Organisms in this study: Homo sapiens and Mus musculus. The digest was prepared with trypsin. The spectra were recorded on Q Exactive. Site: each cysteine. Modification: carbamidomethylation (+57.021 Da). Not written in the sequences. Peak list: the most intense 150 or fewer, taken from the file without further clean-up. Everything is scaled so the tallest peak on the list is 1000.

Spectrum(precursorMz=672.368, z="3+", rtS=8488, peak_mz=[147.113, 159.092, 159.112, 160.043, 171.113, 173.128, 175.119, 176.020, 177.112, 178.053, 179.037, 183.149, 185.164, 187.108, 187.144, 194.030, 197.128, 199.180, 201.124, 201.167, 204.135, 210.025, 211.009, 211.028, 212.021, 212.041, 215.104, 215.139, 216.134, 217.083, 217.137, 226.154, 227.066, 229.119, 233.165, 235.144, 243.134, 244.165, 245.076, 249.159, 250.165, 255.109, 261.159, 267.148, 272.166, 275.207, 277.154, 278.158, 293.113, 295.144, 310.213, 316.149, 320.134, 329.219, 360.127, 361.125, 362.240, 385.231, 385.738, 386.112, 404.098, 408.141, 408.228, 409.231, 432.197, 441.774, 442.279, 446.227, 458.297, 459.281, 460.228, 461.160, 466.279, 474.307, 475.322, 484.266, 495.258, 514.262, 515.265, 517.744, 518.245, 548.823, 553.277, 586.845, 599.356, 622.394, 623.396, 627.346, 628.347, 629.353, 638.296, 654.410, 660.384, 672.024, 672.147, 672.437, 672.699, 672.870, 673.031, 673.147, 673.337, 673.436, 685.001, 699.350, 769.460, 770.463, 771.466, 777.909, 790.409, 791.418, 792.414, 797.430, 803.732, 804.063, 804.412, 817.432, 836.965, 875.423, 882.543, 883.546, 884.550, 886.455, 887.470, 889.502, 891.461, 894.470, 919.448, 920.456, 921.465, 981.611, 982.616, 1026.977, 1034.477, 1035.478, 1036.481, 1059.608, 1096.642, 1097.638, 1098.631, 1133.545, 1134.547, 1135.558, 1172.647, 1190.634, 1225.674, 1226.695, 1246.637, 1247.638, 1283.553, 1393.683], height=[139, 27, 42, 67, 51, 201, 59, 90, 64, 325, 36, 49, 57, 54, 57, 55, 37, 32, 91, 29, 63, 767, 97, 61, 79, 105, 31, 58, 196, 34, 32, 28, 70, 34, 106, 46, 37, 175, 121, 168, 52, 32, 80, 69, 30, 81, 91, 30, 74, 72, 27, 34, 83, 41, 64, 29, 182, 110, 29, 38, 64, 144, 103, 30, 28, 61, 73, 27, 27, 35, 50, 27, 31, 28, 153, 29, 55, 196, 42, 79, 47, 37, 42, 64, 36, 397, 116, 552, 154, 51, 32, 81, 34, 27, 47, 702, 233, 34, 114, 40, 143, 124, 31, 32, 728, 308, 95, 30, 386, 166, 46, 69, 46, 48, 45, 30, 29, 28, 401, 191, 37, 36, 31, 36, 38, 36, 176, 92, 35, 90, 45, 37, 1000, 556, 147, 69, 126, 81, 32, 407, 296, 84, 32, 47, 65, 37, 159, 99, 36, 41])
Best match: DRLEIYEDVLFFLSKK
Confidence: very strong
Mods: none
Molecular formula: C95H147N21O27
Monoisotopic mass: 2014.0775 Da
Bonds covered: 12 of 15
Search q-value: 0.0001
Precursor neutral mass: 2014.082 Da
Annotation: b8 1034.477, y6 769.460, b8 isotope 1035.478, b5 627.346, b9 1133.545, y7 882.543, y5 622.394, b6 790.409, y6 isotope 770.463, b9 isotope 1134.547, LS-CO internal 173.128, SK internal 216.134, b4 514.262, y7 isotope 883.546, y3 362.240, b7 919.448, IY-CO internal 249.159, b6 isotope 791.418, b10 1246.637, b5 isotope 628.347, y4 475.322, b8 2nd isotope 1036.481, YED internal 408.141, y1 147.113, y9 1096.642, ED internal 245.076, y5 isotope 623.396, y6^2+ 385.231, LF-CO internal 233.165, LFF internal 408.228, b10 isotope 1247.638, y6 2nd isotope 771.466, b7 isotope 920.456, IY internal 277.154, LS internal 201.124, y8 981.611, b9 2nd isotope 1135.558, y9 isotope 1097.638, y2 275.207, LF internal 261.159, b8^2+ 517.744, YE internal 293.113, FF internal 295.144, ED-H2O internal 227.066, FF-CO internal 267.148, y10 1225.674, y7^2+ 441.774, LE-CO internal 215.139, FFLS internal 495.258, DV-CO internal 187.108, IY-CO internal isotope 250.165, b5 2nd isotope 629.353, b7^2+ 460.228, b8^2+ isotope 518.245, b6 2nd isotope 792.414, y8 isotope 982.616, b4 isotope 515.265, b11 1393.683, LSK internal 329.219, a7 891.461, y9^2+ 548.823, y7 2nd isotope 884.550, LE internal 243.134, b7 2nd isotope 921.465, ED-CO internal 217.083, SK internal isotope 217.137, b2-NH3 255.109, DV internal 215.104, LFF internal isotope 409.231, IY internal isotope 278.158, y4-NH3 458.297